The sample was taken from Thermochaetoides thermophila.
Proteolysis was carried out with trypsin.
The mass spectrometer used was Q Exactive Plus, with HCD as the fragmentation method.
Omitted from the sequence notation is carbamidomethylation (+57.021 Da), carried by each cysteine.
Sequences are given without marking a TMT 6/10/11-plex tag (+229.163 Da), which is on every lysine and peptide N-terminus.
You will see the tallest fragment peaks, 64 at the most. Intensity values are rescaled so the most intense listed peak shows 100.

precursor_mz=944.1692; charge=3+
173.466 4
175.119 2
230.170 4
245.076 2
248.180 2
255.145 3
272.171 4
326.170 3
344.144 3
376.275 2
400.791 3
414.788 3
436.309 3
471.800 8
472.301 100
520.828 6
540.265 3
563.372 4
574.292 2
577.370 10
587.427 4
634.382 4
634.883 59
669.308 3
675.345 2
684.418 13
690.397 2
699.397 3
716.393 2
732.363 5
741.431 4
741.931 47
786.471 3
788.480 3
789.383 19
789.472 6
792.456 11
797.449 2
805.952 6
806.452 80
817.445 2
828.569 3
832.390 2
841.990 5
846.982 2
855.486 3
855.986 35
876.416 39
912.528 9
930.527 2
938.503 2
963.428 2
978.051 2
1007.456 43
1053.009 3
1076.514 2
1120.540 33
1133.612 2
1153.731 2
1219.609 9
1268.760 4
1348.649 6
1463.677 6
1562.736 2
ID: KAGLDPLDVDEVIMSGGTSNTPR
Assignment confidence: 99%
Precursor mass error: -3.2 ppm; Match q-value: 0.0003; Organism: Chaetomium thermophilum; Neutral mass: 2829.486 Da
Matched peaks:
173.466 4 unassigned
175.119 2 y1
230.170 4 tag ion
245.076 2 internal-DE
248.180 2 unassigned
255.145 3 y2-NH3
272.171 4 y2
326.170 3 internal-LDP
344.144 3 internal-VDE
376.275 2 unassigned
400.791 3 unassigned
414.788 3 b4 2+
436.309 3 unassigned
471.800 8 unassigned
472.301 100 b5 2+
520.828 6 b6 2+
540.265 3 internal-PLDVD
563.372 4 unassigned
574.292 2 y5
577.370 10 b7 2+
587.427 4 b1
634.382 4 unassigned
634.883 59 b8 2+
669.308 3 internal-PLDVDE
675.345 2 y6
684.418 13 b9 2+
690.397 2 unassigned
699.397 3 unassigned
716.393 2 unassigned
732.363 5 y7
741.431 4 unassigned
741.931 47 b10 2+
786.471 3 unassigned
788.480 3 unassigned
789.383 19 y8
789.472 6 unassigned
792.456 11 unassigned
797.449 2 b11-H2O 2+
805.952 6 unassigned
806.452 80 b11 2+
817.445 2 unassigned
828.569 3 b4
832.390 2 unassigned
841.990 5 unassigned
846.982 2 b12-H2O 2+
855.486 3 unassigned
855.986 35 b12 2+
876.416 39 y9
912.528 9 b13 2+
930.527 2 unassigned
938.503 2 precursor-NH3 3+
963.428 2 unassigned
978.051 2 b14 2+
1007.456 43 y10
1053.009 3 unassigned
1076.514 2 unassigned
1120.540 33 y11
1133.612 2 unassigned
1153.731 2 b7
1219.609 9 y12
1268.760 4 b8
1348.649 6 y13
1463.677 6 y14
1562.736 2 y15